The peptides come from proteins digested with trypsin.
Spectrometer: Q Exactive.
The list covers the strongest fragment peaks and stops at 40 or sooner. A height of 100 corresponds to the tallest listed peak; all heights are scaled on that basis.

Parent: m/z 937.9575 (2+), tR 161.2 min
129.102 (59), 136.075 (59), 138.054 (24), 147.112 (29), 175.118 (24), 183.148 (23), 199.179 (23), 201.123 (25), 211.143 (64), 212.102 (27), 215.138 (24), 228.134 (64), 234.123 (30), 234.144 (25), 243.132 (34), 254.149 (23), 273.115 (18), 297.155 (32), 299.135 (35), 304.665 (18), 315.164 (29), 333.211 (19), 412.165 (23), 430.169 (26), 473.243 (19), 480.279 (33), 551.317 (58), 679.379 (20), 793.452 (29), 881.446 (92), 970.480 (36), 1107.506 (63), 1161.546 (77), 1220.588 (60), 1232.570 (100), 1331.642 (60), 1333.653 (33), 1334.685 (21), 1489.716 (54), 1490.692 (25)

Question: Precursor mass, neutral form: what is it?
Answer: The value is 1873.900 Da, the product of (m/z − 1.00728) and 2.

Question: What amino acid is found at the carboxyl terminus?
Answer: That is lysine (K).

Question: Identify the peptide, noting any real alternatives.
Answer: LNSASAVAC[+45.9877]GYLQAFVSK
Match confidence: firm

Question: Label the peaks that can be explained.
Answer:
  129.102 y(1)-H2O+
  136.075 Imm-Y
  147.112 y(1)+
  228.134 b(2)+
  234.144 y(2)+
  297.155 b(3)-H2O+
  315.164 b(3)+
  333.211 y(3)+
  473.243 b(5)+
  480.279 y(4)+
  551.317 y(5)+
  679.379 y(6)+
  1161.546 y(10)+
  1232.570 y(11)+
  1331.642 y(12)+
  1489.716 y(14)+